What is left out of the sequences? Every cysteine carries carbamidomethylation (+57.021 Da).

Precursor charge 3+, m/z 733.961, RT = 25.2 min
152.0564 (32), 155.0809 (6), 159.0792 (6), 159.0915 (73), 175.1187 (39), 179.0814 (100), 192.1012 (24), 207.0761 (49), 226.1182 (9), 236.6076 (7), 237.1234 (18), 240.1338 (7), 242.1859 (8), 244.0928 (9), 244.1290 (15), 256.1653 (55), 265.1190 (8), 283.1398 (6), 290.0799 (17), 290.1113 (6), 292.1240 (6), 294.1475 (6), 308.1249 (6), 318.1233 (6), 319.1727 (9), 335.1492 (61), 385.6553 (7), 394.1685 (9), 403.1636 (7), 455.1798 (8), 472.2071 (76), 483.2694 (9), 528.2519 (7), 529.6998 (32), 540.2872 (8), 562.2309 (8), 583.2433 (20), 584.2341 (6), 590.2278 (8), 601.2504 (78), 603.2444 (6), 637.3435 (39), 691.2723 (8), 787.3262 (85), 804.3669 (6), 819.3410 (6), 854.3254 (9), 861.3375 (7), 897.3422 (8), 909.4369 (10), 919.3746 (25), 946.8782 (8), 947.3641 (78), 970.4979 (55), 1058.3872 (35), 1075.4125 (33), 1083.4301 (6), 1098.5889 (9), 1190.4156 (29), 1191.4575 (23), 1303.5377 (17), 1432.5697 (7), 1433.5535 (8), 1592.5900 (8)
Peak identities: y1 = 175.1187; y2 = 335.1492; y3 = 472.2071; y3^2 = 236.6076; y4 = 601.2504; y5 = 787.3262; y5^2 = 394.1685; y6 = 947.3641; y7 = 1075.4125; y9 = 1303.5377; y10 = 1432.5697; y11 = 1592.5900; y14^2 = 946.8782; b1 = 207.0761; b2 = 308.1249; b7 = 897.3422; y2-NH3 = 318.1233; y3-NH3 = 455.1798; y4-H2O = 583.2433; y4-H2O^2 = 292.1240; y5-NH3^2 = 385.6553; y7-NH3 = 1058.3872; y7-NH3^2 = 529.6998; b2-H2O = 290.1113; a1 = 179.0814; int(DQ) = 244.0928; int(DK) = 244.1290; int(CE) = 290.0799; int(CEL) = 403.1636; imm(W) = 159.0915
Candidates:
#1 [Carbamyl]-YTGDKCELDQCWEHCR (confidence 0.99)
Modifications: carbamylation on the N-terminus | Theoretical neutral mass: 2198.8568 Da | Species: Homo sapiens | Order taken from the database: G3-K5, L8-D9

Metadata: Taxon: Homo sapiens. Experimental condition: material: lung tissue; clinical group: lung squamous cell carcinoma tumor; method: label-free LC-MS/MS, Q Exactive, basic reversed-phase fractionation; fraction: bRPLC fraction 04. The peptides come from proteins digested with trypsin. Fragmentation method: HCD.